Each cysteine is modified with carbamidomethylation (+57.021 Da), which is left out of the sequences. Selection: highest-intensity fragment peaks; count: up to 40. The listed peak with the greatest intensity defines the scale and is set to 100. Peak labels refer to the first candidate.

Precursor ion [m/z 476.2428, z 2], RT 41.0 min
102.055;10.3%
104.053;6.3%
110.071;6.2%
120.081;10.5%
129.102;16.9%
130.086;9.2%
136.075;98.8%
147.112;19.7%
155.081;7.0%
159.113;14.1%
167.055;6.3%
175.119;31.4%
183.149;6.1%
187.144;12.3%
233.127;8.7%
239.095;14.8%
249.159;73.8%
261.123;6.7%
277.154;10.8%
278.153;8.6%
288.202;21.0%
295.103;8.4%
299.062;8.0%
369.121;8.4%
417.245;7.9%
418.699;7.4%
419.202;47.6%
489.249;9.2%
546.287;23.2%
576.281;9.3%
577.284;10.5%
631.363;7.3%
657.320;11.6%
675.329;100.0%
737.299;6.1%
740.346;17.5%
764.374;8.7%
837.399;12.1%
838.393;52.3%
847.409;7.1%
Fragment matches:
175.119	y_1+ +R
288.202	y_2+ +L
417.245	y_3+ +E
546.287	y_4+ +E
675.329	y_5+ +E
838.393	y_6+ +Y
277.154	b_2+ +LY
657.320	y_5-H2O+
249.159	a_2+
102.055	imm(E)
136.075	imm(Y)
Plausible peptides: {"LYEEELR": "fair", "LYEEEIR": "speculative"}
These differ only by I and L, which have the same mass.
Precursor neutral mass: 950.471 Da

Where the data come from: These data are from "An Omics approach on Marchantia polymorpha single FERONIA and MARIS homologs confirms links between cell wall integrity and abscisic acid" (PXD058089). The material is from Marchantia polymorpha. Recorded for this sample: run type: fraction series; material: thallus with rhizoids; pooled conditions: Tak-1, Tak-2, Mpfer-1, Mpmri-1; extract: strong cation exchange fractionation; fraction: SCX fraction 7. Digest: trypsin. These are HCD spectra acquired on Q Exactive Plus.